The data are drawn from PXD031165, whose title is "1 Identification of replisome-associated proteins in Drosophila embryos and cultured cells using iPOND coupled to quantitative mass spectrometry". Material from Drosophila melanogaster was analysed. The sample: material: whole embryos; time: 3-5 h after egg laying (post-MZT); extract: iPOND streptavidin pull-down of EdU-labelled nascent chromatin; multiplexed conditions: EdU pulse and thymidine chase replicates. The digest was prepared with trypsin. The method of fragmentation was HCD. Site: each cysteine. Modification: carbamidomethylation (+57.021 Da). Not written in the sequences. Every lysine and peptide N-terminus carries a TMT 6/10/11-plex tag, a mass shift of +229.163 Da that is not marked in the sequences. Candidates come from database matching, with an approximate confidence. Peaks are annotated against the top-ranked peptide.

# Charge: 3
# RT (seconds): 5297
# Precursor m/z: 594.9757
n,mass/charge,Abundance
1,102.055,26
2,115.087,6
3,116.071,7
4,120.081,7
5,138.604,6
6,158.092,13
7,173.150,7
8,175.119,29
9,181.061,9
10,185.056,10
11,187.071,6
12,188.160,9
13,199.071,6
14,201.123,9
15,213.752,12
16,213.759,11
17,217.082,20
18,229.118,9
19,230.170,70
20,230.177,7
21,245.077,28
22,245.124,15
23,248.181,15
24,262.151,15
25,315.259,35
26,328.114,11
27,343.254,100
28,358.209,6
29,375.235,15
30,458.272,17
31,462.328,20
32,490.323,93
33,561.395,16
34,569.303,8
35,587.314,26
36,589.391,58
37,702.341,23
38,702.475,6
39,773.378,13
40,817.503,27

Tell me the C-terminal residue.
R, arginine.

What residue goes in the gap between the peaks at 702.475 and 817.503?
The residue matching the gap of 115.028 is aspartate (D), residue mass 115.027.

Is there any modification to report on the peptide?
Yes, the peptide carries oxidation on M10.

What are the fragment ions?
102.06: imm(E); 120.08: imm(F); 158.09: y1-NH3; 175.12: y1; 187.07: internal-AD; 201.12: internal-LS; 217.08: internal-DE-CO; 229.12: internal-LD; 230.17: cleaved tag; 245.08: internal-DE; 245.12: y2-NH3; 262.15: y2; 315.26: a1; 343.25: b1; 358.21: y3-NH3; 375.24: y3; 458.27: y4-CH4SO; 462.33: a2; 490.32: b2; 561.40: a3; 587.31: y5-CH4SO; 589.39: b3; 702.34: y6-CH4SO; 702.48: b4; 773.38: y7-CH4SO; 817.50: b5

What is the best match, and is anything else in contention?
1) LFVLDEADEM(ox)LSR (very strong)